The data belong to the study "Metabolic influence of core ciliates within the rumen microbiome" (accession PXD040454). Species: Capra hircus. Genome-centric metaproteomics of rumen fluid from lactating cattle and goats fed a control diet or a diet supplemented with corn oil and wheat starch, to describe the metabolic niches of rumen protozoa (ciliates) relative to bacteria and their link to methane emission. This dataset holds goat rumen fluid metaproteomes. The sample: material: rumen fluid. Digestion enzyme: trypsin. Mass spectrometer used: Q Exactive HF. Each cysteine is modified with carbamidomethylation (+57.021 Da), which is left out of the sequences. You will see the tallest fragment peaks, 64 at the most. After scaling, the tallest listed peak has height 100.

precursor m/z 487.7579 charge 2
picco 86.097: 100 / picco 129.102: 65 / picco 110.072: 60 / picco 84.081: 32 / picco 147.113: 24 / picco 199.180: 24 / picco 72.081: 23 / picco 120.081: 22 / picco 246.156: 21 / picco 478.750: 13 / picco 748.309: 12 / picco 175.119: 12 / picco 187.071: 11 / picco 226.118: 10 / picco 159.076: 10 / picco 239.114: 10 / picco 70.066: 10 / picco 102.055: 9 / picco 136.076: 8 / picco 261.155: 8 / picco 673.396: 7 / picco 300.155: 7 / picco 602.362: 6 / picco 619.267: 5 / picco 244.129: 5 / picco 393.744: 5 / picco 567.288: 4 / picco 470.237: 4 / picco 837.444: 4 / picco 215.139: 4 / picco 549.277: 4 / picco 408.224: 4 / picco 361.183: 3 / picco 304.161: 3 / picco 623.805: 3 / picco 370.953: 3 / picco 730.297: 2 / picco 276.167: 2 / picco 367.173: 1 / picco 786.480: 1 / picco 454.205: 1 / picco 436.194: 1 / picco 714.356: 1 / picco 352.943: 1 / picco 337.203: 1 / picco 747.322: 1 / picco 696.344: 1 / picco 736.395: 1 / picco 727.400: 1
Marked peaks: 84.08 = immonium K-NH3; 86.10 = immonium L/I; 110.07 = immonium H; 120.08 = immonium F; 129.10 = y1-H2O; 147.11 = y1; 239.11 = b2; 244.13 = y2-NH3; 261.16 = y2; 367.17 = b3; 408.22 = y3; 436.19 = b4-H2O; 454.21 = b4; 478.75 = p-H2O^2; 549.28 = b5-H2O; 567.29 = b5; 696.34 = b6-H2O; 714.36 = b6; 736.40 = y6; 837.44 = y7
Peptide call: HTQSLFNK
Confidence: 99%
Elemental formula: C43H67N13O13
Calculated monoisotopic mass: 973.4981 Da
Precursor error: +3.2 ppm
Matched intensity: 63%
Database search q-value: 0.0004
Observed mass: 973.501 Da
Residues whose order the peaks leave open: none